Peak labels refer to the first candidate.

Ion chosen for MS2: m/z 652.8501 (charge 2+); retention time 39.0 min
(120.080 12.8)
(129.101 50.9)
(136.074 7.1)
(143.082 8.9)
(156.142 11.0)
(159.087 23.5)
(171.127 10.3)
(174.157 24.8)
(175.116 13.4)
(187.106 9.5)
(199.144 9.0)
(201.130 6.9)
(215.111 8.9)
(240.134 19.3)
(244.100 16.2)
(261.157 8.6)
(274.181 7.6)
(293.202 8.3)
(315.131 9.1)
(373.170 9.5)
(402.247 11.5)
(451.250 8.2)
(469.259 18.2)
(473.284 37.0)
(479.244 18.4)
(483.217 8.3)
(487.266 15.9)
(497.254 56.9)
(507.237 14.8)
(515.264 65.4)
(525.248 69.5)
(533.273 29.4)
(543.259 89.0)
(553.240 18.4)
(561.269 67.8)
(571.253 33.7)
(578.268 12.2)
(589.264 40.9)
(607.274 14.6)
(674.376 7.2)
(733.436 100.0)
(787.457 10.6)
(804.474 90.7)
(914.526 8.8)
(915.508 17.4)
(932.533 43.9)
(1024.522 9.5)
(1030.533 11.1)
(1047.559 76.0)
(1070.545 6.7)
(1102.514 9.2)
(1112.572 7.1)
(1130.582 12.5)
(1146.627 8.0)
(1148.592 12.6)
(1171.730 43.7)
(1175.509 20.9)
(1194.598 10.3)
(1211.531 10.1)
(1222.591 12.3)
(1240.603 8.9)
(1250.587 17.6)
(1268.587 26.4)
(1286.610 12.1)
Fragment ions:
175.116: y1 +R
402.247: y3 +QV
473.284: y4 +A
733.436: y6 +FL
804.474: y7 +A
932.533: y8 +Q
1047.559: y9 +D
1146.627: y10 +V
373.170: b4
1130.582: b11
915.508: y8-NH3
1030.533: y9-NH3
240.134: b3-H2O
483.217: b5-H2O
1112.572: b11-H2O
315.131: int DQA
120.080: Imm-F
Possible sequences:
* ASVDQAFLAQVR | 99%
Mods: none | Elemental formula: C57H93N17O18 | Theoretical neutral mass: 1303.6884 Da | Precursor mass error: -2.1 ppm | Bond coverage: 8 of 11 | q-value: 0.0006 | Measured neutral mass: 1303.686 Da | Order not shown by the fragments: A1-S2, F7-L8, Q10-V11

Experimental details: Digest: trypsin.